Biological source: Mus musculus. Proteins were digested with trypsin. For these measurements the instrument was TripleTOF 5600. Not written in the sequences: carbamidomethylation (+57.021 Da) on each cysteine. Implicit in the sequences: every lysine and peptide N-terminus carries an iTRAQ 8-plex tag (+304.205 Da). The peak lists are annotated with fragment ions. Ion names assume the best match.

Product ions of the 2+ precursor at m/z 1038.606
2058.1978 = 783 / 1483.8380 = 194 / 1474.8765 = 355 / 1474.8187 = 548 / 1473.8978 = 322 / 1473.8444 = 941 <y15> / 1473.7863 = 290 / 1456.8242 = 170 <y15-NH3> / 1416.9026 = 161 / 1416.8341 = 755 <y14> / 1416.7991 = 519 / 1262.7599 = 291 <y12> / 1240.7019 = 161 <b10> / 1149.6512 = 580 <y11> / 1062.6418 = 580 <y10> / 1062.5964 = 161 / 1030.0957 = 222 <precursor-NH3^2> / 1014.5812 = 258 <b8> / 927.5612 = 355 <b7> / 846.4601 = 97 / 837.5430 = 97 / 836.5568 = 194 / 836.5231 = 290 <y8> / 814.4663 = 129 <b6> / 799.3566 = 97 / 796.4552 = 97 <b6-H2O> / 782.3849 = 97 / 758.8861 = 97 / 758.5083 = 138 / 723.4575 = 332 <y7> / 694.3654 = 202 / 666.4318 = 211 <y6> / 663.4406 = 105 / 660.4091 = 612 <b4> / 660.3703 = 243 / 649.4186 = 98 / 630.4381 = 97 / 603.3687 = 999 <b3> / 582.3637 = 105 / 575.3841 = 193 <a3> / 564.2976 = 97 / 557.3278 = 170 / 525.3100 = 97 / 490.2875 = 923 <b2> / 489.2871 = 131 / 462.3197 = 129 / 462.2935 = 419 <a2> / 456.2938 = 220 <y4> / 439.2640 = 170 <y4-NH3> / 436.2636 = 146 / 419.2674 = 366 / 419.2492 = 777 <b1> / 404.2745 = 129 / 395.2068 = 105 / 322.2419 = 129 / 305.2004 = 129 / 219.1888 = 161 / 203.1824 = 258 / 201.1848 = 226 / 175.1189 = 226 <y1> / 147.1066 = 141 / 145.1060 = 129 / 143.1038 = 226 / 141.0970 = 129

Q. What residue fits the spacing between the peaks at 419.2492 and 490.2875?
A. A gap of 71.0383 fits alanine (A), residue mass 71.0371.

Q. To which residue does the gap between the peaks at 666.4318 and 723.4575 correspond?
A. The difference is 57.0257, which corresponds to glycine (G), residue mass 57.0215.

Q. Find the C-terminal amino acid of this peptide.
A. R, that is, arginine.

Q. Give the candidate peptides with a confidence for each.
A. NALGPGLSPELGPLPALR
Confidence: 99%
Not ruled out: n/a

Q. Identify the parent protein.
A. Leucine-rich repeat-containing protein 47 (Lrrc47, Q505F5), residues 87 to 104.